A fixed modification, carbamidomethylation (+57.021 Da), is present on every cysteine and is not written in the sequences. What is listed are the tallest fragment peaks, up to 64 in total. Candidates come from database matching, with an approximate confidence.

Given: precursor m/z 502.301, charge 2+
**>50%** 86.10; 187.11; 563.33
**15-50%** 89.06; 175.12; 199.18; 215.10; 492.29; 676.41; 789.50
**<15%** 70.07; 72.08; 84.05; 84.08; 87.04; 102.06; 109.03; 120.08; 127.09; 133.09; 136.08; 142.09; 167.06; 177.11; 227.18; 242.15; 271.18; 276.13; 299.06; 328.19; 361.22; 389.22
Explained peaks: 175.12 is y1; 492.29 is y4; 563.33 is y5; 676.41 is y6; 789.50 is y7; 215.10 is b2; 328.19 is b3; 271.18 is y2-NH3; 187.11 is a2; 199.18 is internal-II-CO; 227.18 is internal-II; 242.15 is internal-IAG; 276.13 is internal-AGF; 389.22 is internal-IAGF; 72.08 is immonium V; 86.10 is immonium L/I; 120.08 is immonium F
Interpretation: DVIIAGFIR (prob. 0.99)
PTMs: none | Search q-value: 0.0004 | Measured neutral mass: 1002.587 Da | Order not fixed by the main ion series: D1-V2, G6-I8

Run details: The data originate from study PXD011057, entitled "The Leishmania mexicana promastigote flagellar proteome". The sample analysed here came from Leishmania mexicana MHOM/GT/2001/U1103. Conditions of this sample: run type: fraction series; time: promastigote stage; material: deflagellated cell bodies; extract: detergent-soluble (1% octylglucoside supernatant); fraction: gel slice 3. The protein sample was treated with trypsin for digestion. The experiment used Q Exactive as its mass spectrometer.